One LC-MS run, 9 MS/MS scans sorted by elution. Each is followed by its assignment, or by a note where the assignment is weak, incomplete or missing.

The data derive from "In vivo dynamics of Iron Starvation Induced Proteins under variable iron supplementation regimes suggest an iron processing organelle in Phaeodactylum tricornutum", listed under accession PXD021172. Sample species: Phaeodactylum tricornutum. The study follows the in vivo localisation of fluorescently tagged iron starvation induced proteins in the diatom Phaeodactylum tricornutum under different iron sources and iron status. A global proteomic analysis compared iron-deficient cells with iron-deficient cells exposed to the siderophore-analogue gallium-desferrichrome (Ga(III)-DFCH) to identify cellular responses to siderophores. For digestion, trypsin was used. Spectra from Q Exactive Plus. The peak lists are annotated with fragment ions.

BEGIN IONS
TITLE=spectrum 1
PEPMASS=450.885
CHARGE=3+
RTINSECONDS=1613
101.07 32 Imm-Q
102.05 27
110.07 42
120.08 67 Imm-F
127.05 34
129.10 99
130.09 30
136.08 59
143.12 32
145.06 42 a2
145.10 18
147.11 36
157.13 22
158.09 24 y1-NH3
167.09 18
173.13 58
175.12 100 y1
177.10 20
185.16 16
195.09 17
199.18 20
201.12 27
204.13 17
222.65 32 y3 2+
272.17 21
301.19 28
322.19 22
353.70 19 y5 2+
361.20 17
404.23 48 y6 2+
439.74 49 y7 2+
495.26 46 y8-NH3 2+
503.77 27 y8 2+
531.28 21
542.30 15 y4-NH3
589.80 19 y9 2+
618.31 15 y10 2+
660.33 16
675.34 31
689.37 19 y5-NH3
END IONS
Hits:
  DGD(cam)QATFDRLR | 45%
  (cam)-DGDQATFDRLR | 25%
  D(cam)GDQATFDRLR | 5%
  other | 25%
Same sequence; the site is what is uncertain.

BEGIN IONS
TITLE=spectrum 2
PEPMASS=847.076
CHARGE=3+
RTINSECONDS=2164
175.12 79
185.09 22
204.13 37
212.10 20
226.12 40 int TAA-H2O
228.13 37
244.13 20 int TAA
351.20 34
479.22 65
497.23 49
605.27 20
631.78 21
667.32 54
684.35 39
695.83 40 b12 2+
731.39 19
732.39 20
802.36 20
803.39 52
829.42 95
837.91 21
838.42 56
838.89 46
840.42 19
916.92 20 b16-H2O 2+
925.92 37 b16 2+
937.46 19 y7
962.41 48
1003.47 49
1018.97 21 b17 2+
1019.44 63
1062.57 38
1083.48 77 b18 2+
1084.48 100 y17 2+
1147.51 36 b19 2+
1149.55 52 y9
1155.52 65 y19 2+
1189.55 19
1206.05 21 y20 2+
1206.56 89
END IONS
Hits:
  KTAAYGH(cam)FGREDPDFTWEQVK | 15%
  KTAAYGHFGRED(cam)PDFTWEQVK | 10%
  KTAAYGHFGRE(cam)DPDFTWEQVK | 5%
  KTAAYGHFGREDPD(cam)FTWEQVK | 5%
  other | 65%
Same sequence; the site is what is uncertain.

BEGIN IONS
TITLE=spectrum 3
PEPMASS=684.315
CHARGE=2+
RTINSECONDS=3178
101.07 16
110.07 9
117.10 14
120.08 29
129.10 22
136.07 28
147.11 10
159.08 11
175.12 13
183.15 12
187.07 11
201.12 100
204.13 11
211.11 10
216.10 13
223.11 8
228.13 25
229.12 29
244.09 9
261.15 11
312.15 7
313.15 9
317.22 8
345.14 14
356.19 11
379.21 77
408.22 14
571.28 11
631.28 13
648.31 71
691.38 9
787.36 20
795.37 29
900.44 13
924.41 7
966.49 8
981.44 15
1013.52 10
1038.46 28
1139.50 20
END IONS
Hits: unassigned

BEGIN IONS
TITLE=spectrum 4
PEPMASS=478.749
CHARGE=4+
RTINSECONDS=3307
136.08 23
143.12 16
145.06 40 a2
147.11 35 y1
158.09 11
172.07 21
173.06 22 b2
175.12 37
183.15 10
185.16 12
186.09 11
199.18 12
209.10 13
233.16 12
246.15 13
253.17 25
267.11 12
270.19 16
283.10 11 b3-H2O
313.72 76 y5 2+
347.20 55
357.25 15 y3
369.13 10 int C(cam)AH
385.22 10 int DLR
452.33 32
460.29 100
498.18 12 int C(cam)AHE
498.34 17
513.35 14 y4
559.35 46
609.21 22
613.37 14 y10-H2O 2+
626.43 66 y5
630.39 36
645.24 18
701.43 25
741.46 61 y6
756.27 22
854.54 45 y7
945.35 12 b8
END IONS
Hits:
  N(deam)GQC(cam)AHEFILDLRPLK | 85%
  NGQ(deam)C(cam)AHEFILDLRPLK | 5%
Same sequence; the site is what is uncertain.

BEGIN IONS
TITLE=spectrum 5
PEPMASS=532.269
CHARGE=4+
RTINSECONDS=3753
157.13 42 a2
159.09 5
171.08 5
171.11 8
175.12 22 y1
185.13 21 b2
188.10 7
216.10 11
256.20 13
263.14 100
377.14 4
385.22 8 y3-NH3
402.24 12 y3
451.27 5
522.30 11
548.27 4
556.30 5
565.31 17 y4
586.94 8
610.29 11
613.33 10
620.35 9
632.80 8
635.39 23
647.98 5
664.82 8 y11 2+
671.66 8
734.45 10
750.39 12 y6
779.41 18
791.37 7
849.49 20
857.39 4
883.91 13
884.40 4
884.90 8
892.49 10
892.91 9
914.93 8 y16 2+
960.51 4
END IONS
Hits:
  IAIADNTVIQEGLGQYNIR and a calcium ion in place of two protons (+37.947 Da), position not fixed by the fragments | 40%
  other | 60%

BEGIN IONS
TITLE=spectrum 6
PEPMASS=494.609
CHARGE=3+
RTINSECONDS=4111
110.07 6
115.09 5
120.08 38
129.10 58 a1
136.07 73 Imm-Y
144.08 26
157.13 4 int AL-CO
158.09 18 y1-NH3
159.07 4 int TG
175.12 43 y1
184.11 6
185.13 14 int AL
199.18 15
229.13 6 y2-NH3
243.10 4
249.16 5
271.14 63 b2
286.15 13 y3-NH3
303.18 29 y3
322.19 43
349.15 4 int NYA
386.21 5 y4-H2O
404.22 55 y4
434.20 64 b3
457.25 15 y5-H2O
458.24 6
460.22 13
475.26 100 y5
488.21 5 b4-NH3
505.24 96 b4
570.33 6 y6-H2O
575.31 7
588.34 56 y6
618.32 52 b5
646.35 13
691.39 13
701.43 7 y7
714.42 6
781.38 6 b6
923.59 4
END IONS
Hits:
  (cam)-VNYALYLLATGAR | 75%
  other | 25%

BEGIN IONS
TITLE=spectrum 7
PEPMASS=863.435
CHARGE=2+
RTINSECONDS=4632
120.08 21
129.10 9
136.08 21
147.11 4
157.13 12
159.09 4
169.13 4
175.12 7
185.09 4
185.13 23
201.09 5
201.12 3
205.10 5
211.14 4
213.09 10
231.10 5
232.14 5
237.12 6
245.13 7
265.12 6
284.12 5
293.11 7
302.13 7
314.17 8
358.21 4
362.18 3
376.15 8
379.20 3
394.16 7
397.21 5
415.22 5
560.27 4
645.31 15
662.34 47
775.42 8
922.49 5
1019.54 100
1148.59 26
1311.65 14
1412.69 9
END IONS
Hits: no confident match

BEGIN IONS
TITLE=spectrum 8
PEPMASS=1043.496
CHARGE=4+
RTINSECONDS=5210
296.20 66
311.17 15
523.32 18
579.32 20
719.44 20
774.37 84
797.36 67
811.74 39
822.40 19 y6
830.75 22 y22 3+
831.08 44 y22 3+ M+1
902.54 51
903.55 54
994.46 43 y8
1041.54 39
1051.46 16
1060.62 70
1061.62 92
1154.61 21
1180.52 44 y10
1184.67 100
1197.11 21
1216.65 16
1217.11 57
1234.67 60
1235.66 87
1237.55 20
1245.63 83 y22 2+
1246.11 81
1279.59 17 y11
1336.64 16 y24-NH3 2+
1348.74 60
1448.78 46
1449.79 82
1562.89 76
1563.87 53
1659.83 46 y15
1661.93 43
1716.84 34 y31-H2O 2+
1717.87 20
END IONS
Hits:
  TSVATNM(ox)AFEDELGAQPPLGFFD(cam)PLGLVADGDQEKFDR | 10%
  (cam)-TSVATNM(ox)AFEDELGAQPPLGFFDPLGLVADGDQEKFDR | 10%
  TSVATNM(ox)AFED(cam)ELGAQPPLGFFDPLGLVADGDQEKFDR | 5%
  TSVATNM(ox)AFE(cam)DELGAQPPLGFFDPLGLVADGDQEKFDR | 5%
  other | 70%
Same sequence; the site is what is uncertain.

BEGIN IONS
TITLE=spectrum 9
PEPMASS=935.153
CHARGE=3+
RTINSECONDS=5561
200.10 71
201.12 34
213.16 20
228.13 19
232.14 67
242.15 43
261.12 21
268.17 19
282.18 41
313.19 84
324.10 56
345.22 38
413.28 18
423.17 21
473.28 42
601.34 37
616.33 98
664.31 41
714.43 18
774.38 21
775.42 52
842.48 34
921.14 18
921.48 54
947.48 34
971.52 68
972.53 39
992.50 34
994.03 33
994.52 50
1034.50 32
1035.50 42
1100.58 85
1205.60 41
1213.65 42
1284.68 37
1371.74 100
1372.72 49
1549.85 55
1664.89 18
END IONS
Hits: unassigned